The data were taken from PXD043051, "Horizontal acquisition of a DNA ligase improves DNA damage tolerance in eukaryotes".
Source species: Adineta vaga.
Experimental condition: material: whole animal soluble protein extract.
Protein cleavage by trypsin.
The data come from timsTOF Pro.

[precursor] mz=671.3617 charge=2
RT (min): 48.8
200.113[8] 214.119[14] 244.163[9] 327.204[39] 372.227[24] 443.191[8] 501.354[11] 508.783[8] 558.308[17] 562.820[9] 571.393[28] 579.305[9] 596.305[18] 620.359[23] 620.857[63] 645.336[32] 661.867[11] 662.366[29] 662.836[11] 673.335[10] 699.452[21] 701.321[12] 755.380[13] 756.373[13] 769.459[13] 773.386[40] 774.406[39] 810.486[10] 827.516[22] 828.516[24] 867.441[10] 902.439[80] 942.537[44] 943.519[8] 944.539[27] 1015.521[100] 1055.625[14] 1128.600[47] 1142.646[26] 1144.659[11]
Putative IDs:
1) NVILEQSWGAPK [almost certain]
Monoisotopic mass: 1340.7089 Da; Intensity explained: 49%; Bond coverage: 8 of 11; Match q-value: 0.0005; Neutral mass: 1340.709 Da; Residues whose order the peaks leave open: N1-V2, G9-A10, P11-K12
Labelled peaks:
* 214.12 = b2+
* 244.16 = y2+
* 327.20 = b3+
* 372.23 = y4+
* 558.31 = y5+
* 645.34 = y6+
* 662.37 = prec-H2O++
* 662.84 = prec-NH3++
* 755.38 = y7-H2O+
* 756.37 = y7-NH3+
* 773.39 = y7+
* 902.44 = y8+
* 1015.52 = y9+
* 1128.60 = y10+
Further peaks fit a co-eluting peptide: TPSLDQQAIIVR (2+, m/z 670.88): y5+ 571.39, y6+ 699.45, y7+ 827.52, y8+ 942.54, y9+ 1055.63, y10+ 1142.65